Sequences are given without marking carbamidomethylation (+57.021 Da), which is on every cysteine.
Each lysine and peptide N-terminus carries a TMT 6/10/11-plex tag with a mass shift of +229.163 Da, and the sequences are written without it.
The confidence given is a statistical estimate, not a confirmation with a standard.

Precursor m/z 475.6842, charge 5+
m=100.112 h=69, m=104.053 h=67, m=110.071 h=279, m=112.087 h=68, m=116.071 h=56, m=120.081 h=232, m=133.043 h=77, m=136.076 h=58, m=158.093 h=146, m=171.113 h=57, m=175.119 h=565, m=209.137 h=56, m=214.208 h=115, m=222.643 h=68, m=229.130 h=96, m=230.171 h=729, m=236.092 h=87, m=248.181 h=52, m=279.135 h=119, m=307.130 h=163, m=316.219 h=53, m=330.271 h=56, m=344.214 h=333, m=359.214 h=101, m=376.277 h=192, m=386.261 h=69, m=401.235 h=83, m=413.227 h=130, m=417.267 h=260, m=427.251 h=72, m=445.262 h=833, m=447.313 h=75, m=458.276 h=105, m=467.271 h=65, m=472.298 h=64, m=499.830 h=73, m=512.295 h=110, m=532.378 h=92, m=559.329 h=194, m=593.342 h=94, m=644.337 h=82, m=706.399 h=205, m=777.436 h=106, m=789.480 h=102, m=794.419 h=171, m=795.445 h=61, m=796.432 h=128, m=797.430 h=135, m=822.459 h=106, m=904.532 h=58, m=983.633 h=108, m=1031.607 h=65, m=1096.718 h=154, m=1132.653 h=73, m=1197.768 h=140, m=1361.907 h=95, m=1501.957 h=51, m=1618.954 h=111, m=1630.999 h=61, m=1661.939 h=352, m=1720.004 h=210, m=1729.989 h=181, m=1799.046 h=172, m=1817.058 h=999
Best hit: NTLPTKETIEQEKR
Conf.: 99%
Molecular formula: C95[13C]12H183N24[15N]3O32
Calculated mass: 2373.3836 Da
Explained intensity: 48%
Bond coverage: 10 of 13
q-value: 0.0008
Neutral mass: 2373.385 Da
Peak identities: 112.087 [immonium R-NH3], 158.093 [y1-NH3], 175.119 [y1], 230.171 [cleaved tag], 316.219 [a1], 344.214 [b1], 417.267 [a2], 427.251 [b2-H2O], 445.262 [b2], 532.378 [y2], 789.480 [y4], 1031.607 [y6], 1132.653 [y7], 1618.954 [y9], 1720.004 [y10], 1799.046 [y11-H2O], 1817.058 [y11]

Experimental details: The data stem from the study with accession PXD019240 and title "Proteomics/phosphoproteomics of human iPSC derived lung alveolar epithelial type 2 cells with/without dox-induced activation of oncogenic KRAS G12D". Derived from Homo sapiens. Conditions of this sample: strain: iPSC line with NKX2-1 GFP and SFTPC tdTomato reporters; material: iPSC-derived alveolar epithelial type 2 cells; genotype: doxycycline-inducible KRAS G12D in AAVS1; extract: whole proteome; tmt mix: doxycycline vs vehicle. Digestion enzyme: trypsin. Acquisition instrument: Q Exactive HF-X. These are deconvoluted peaks, so an ion of higher charge, the precursor included, can appear at its 1+ m/z.